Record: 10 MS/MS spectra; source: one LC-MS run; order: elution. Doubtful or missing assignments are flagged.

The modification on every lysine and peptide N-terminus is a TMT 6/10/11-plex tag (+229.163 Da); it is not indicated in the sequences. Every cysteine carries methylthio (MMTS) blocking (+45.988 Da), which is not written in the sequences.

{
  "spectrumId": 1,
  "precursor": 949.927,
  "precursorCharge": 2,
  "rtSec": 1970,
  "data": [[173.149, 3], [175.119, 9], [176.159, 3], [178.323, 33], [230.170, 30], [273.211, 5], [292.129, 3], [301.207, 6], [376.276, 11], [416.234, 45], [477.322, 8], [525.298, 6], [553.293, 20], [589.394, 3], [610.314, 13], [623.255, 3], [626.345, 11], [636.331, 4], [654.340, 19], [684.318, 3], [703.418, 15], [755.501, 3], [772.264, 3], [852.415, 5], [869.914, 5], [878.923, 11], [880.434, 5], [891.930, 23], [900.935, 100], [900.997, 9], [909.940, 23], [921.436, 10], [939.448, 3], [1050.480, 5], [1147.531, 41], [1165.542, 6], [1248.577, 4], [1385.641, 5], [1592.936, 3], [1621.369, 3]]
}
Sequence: AN(deam)HT(ph)PESCPETK [90%]
Modifications: deamidation on N2 and phosphorylation on T4
Protein's organism: Mus musculus
Assignments:
cleaved tag: 230.17
a1: 273.21
b1: 301.21
y1: 376.28
b2: 416.23
y2: 477.32
a3: 525.30
b3: 553.29
b4-98: 636.33
y4: 703.42
y5: 852.42
parent-98^2: 900.94
y6-18: 921.44
y6: 939.45
y7-18: 1050.48
y8-18: 1147.53
y8: 1165.54
y9-98: 1248.58
y10-98: 1385.64

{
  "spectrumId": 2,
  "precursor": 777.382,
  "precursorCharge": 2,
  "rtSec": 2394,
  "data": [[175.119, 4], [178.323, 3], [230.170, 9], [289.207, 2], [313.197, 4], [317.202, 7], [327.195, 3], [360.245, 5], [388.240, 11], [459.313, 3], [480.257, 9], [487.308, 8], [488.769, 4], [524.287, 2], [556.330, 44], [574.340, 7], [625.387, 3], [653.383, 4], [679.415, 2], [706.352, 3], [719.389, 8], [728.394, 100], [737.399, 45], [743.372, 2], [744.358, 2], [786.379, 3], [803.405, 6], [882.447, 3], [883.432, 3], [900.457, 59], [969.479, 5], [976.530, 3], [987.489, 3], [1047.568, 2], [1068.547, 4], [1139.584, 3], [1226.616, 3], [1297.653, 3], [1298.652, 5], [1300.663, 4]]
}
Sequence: SAVS(ph)PPPEAFSR [99%]
Modifications: phosphorylation on S4
Protein's organism: Mus musculus
Assignments:
y1: 175.12
cleaved tag: 230.17
a1: 289.21
b1: 317.20
a2: 360.25
b2: 388.24
a3: 459.31
y4: 480.26
b3: 487.31
b4-98: 556.33
b5-98: 653.38
y6: 706.35
parent-98^2: 728.39
y7-17: 786.38
y7: 803.41
y8-18: 882.45
y8-17: 883.43
y8: 900.46
y9-98: 969.48
b8-98: 976.53
b9-98: 1047.57
y10-98: 1068.55
y11-98: 1139.58

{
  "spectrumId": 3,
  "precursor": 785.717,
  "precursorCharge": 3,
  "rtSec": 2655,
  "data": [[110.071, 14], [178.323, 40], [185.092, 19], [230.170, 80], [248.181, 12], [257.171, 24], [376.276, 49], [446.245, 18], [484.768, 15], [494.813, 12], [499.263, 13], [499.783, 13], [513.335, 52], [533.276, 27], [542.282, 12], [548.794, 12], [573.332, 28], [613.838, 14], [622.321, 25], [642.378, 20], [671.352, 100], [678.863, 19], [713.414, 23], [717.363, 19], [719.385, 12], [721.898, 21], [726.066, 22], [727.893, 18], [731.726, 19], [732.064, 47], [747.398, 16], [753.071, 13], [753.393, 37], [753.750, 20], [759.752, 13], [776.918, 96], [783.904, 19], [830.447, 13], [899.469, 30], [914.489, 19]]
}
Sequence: TN(deam)SPSIS(ph)PSM(ox)LSNAEHK [65%]
Assignments:
immonium H: 110.07
cleaved tag: 230.17
y2^2: 257.17
y1: 376.28
b2: 446.25
y2: 513.34
b3: 533.28
y9-18^2: 622.32
y3: 642.38
y4: 713.41
b5: 717.36
b6: 830.45
b7-98: 899.47
y6: 914.49

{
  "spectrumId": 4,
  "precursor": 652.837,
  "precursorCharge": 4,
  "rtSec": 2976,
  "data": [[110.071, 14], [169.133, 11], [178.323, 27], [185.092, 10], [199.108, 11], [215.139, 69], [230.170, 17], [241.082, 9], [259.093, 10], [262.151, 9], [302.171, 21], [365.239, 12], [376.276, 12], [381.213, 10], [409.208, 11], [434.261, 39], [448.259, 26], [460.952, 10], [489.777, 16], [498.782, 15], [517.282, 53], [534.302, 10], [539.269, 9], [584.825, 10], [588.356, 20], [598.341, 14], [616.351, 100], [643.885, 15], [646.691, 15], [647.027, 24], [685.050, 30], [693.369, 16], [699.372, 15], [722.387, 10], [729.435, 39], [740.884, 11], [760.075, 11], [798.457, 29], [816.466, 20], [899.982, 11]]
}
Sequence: EASVLSPT(ph)ATSSGKDSHISPV [40%] / EASVLS(ph)PTATSSGKDSHISPV [40%]
Assignments for the leading candidate:
immonium H: 110.07
internal-SP: 185.09
y2: 215.14
cleaved tag: 230.17
y3: 302.17
b3: 517.28
y5-18: 534.30
y9^2: 584.83
a4: 588.36
b4-18: 598.34
b4: 616.35
y12^2: 722.39
b5: 729.44
b6-18: 798.46
b6: 816.47

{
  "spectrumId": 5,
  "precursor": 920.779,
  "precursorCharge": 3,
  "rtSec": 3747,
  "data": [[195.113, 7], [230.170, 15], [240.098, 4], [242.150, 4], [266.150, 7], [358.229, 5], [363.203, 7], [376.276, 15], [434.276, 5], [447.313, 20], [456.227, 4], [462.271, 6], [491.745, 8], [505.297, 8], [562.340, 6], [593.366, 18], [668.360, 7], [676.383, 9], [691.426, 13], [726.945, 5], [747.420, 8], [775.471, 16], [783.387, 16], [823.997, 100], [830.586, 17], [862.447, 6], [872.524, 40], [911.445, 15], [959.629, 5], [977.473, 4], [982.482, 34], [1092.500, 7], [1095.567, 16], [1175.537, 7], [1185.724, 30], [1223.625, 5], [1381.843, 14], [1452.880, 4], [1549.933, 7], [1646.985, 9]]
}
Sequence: QFYDQALQQAVM(ox)DDDANN(deam)AK [98%]
Modifications: oxidation on M12 and deamidation on N18
Protein's organism: Mus musculus
Assignments:
cleaved tag: 230.17
b1: 358.23
y1: 376.28
y2: 447.31
b2: 505.30
y3: 562.34
b3: 668.36
y4: 676.38
y5: 747.42
b4: 783.39
y6: 862.45
b5: 911.45
y7: 977.47
b6: 982.48
y8: 1092.50
b7: 1095.57
y9-64: 1175.54
b8: 1223.63

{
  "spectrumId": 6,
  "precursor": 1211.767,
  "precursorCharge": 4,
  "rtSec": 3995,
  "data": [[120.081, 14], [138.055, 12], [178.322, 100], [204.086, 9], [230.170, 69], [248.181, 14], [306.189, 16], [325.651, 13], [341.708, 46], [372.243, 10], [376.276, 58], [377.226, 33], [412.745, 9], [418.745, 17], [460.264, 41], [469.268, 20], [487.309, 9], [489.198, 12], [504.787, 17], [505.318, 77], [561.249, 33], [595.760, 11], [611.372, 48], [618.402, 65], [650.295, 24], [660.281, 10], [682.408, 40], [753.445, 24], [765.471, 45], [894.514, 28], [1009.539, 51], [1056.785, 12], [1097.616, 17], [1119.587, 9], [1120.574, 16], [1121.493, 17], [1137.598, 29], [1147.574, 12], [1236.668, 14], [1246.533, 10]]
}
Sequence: RCDVQEDS(ph)EGSETDDNKDST(ph)PFEDNEVQDEFLEK selected as M+1 [35%] / RCDVQEDS(ph)EGSETDDNKDS(ph)TPFEDNEVQDEFLEK selected as M+1 [15%] / RCDVQEDS(ph)EGS(ph)ETDDNKDSTPFEDNEVQDEFLEK selected as M+1 [15%] / RCDVQEDS(ph)EGSET(ph)DDNKDSTPFEDNEVQDEFLEK selected as M+1 [10%]
Assignments for the leading candidate:
immonium F: 120.08
cleaved tag: 230.17
b3^2: 325.65
y1: 376.28
y2-18: 487.31
internal-PFED: 489.20
y2: 505.32
b7^2: 561.25
b8-98^2: 595.76
y3: 618.40
b3: 650.30
b9-98^2: 660.28
y4: 765.47
y5: 894.51
y6: 1009.54
y7-18: 1119.59
y7-17: 1120.57
b7: 1121.49
y7: 1137.60
y8: 1236.67

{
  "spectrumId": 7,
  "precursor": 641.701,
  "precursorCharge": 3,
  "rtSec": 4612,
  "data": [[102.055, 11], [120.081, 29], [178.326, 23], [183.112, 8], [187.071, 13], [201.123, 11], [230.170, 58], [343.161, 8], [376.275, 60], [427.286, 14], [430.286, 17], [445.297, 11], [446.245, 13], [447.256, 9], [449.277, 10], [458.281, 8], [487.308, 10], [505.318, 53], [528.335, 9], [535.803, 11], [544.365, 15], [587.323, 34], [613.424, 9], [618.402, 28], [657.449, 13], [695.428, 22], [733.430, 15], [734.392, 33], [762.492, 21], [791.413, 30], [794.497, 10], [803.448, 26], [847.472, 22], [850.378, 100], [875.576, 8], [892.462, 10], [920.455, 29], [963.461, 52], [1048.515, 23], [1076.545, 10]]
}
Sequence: LDEFGEQLSKVIS [99%]
Modifications: only the fixed ones
Assignments:
immonium E: 102.06
immonium F: 120.08
y2-18: 201.12
cleaved tag: 230.17
a2: 430.29
b2: 458.28
internal-SKV: 544.37
b3: 587.32
y4-18: 657.45
b4: 734.39
y5: 762.49
b5: 791.41
b10^2: 803.45
y6: 875.58
a6: 892.46
b6: 920.46
b7: 1048.52

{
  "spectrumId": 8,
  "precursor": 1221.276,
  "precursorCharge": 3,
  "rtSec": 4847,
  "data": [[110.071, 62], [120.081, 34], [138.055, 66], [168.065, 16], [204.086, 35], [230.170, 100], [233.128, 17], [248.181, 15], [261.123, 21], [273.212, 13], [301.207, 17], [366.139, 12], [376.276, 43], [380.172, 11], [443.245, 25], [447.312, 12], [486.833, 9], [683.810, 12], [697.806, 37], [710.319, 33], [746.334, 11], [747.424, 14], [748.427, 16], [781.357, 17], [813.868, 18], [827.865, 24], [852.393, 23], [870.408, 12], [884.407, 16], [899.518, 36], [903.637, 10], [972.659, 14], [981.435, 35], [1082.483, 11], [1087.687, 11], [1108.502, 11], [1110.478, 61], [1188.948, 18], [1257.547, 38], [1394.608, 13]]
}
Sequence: AYEDAAEEFHPYIPFFATFDS(ph)KVAK selected as M+1 [75%]
Assignments:
immonium H: 110.07
immonium F: 120.08
cleaved tag: 230.17
a1: 273.21
b1: 301.21
y1: 376.28
y2: 447.31
y5-98^2: 486.83
y12-98^2: 899.52
y4: 903.64
y5-98: 972.66
y6-98: 1087.69
b8: 1108.50

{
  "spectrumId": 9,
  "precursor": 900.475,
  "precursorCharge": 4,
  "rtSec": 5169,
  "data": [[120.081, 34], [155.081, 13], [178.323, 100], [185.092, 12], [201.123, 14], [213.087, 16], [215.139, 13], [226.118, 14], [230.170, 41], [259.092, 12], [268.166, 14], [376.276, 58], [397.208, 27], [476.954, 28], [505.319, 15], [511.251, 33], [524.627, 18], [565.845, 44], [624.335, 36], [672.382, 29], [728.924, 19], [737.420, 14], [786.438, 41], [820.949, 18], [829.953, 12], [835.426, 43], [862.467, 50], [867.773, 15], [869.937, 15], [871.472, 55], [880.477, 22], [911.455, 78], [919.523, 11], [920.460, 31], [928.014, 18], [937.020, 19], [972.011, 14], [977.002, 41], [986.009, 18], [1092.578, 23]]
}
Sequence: DKVLTDS(ph)GSLDSTIPGIENIITVTTEQLT [45%] / DKVLTDSGS(ph)LDSTIPGIENIITVTTEQLT [40%] / DKVLT(ph)DSGSLDSTIPGIENIITVTTEQLT [5%]
Protein's organism: Mus musculus
Assignments for the leading candidate:
y2-18: 215.14
cleaved tag: 230.17
internal-IPG: 268.17
internal-PGIE: 397.21
internal-PGIEN: 511.25
b6^2: 565.85
internal-PGIENI: 624.34
b9-98^2: 672.38
b10-98^2: 728.92
b11-98^2: 786.44
b12-98^2: 829.95
b11^2: 835.43
b12-18^2: 869.94
b13-98^2: 880.48
b13-18^2: 920.46
b14-98^2: 937.02
b14-18^2: 977.00
b14^2: 986.01

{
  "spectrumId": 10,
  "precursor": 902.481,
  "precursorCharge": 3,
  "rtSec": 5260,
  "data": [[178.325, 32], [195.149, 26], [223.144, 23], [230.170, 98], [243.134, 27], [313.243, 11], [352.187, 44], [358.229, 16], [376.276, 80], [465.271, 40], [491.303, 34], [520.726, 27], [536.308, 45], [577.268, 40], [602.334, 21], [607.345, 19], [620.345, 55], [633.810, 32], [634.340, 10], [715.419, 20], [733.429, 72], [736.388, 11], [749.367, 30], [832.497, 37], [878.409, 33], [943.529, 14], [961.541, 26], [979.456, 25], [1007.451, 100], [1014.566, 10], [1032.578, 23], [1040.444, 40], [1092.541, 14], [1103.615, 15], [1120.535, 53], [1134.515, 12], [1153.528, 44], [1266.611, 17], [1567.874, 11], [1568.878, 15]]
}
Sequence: QFEM(ox)EELILELAAQ(-nh3)VLEDK [70%]
Assignments:
cleaved tag: 230.17
b1: 358.23
y1: 376.28
y2: 491.30
y3-18: 602.33
y3: 620.35
b3: 634.34
y4-18: 715.42
y4: 733.43
y5: 832.50
y6: 943.53
y7: 1014.57

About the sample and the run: Species sampled: Mus musculus. Sample conditions: strain: C57BL/6J; material: quadriceps muscle; extract: TiO2 phosphopeptide enrichment (acetyl-lysine flow-through); sex: male; mixed groups: young, aged, aged + Corylin, pooled reference. The protease here was trypsin. These spectra were measured on Orbitrap Fusion Lumos.